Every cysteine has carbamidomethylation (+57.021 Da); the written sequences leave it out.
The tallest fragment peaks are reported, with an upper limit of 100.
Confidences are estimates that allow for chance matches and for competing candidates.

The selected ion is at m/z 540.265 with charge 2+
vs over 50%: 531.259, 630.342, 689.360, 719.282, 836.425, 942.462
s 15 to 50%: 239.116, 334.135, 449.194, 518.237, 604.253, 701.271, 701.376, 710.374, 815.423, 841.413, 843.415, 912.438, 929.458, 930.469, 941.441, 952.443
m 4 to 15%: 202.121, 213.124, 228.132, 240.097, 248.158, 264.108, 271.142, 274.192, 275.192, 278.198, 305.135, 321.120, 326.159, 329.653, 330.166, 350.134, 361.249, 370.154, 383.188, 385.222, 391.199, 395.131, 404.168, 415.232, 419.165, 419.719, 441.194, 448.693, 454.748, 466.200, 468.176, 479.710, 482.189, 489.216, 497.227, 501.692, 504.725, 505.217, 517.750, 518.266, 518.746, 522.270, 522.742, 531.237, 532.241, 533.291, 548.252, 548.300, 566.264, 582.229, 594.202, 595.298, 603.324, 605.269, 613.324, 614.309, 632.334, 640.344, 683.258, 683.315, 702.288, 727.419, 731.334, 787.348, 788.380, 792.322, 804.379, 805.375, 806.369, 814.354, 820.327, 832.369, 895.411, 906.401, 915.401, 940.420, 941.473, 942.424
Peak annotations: 531.259 is precursor-H2O++; 942.462 is y8; 719.282 is b6; 841.413 is y7; 710.374 is y6; 701.271 is b6-H2O; 239.116 is b2; 604.253 is b5; 814.354 is b7-H2O; 832.369 is b7; 248.158 is y2; 361.249 is y3; 370.154 is b3; 330.166 is int(DLT); 915.401 is b8-H2O; 441.194 is b4; 350.134 is int(AYD)
Suggested sequence: HTMAYDLTK
Posterior probability: 99%
PTMs: none; Molecular formula: C47H74N12O15S; Theoretical neutral mass: 1078.5117 Da; Intensity explained: 33%; Precursor neutral mass: 1078.515 Da; Residues whose order the peaks leave open: T8-K9

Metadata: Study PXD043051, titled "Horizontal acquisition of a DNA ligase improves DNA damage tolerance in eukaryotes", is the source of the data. This one is from Adineta vaga. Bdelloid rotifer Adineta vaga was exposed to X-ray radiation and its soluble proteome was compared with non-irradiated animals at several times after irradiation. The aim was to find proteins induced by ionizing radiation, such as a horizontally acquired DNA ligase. Digest: trypsin. MS instrument: timsTOF Pro.